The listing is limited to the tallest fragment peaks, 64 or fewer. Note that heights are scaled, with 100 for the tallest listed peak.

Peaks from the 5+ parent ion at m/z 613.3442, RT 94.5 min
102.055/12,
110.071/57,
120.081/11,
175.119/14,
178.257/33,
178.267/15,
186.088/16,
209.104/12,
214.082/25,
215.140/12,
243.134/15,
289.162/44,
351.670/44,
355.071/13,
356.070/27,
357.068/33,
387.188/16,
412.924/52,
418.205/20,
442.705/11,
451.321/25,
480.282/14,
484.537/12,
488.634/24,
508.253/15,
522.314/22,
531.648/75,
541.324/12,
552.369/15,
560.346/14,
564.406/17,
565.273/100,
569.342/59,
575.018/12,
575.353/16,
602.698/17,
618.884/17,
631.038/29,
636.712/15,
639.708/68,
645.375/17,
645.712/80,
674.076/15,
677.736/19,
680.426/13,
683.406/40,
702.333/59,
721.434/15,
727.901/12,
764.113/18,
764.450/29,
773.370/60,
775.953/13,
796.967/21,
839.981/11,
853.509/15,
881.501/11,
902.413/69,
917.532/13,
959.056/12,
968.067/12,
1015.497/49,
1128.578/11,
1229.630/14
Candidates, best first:
1. (tmtpro)-RVEK(tmtpro)DLNELQTLIEAHFENR (secure, 99%)
Modifications: a TMTpro tag on the N-terminus and a TMTpro tag on K4
Share of listed intensity explained: 67%
Cleavages seen: 14 of 19
Source protein: Troponin T, cardiac muscle (Tnnt2, P50752)
Protein positions: 107-126
Organism: Mus musculus
Order taken from the database: R1-D5, L6-N7
Peak labels:
m/z 565.273: y(4)
m/z 645.712: b(11)+++
m/z 531.648: b(8)+++
m/z 902.413: y(7)
m/z 773.370: y(6)
m/z 569.342: b(9)+++
m/z 702.333: y(5)
m/z 110.071: immonium H
m/z 412.924: b(5)+++
m/z 1015.497: y(8)
m/z 351.670: y(5)++
m/z 289.162: y(2)
m/z 683.406: b(12)+++
m/z 764.450: b(14)+++ M+1
m/z 488.634: b(7)+++
m/z 796.967: b(8)++
m/z 418.205: y(3)
m/z 764.113: b(14)+++
m/z 618.884: b(5)++
m/z 387.188: y(6)++
m/z 552.369: b(4)-H2O++
m/z 508.253: y(8)++
m/z 853.509: b(9)++
m/z 243.134: int EL
m/z 1229.630: y(10)
m/z 175.119: y(1)
m/z 917.532: b(10)++
m/z 102.055: immonium E
m/z 209.104: int AH
m/z 215.140: int TL
m/z 959.056: b(11)-H2O++
m/z 968.067: b(11)++
m/z 1128.578: y(9)
m/z 120.081: immonium F
m/z 442.705: y(7)-H2O++

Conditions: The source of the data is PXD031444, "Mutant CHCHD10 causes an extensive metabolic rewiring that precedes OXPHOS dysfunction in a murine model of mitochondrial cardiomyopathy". Species: Mus musculus. Conditions of this sample: material: heart. Protease: trypsin. Instrument: Orbitrap Fusion Lumos, HCD.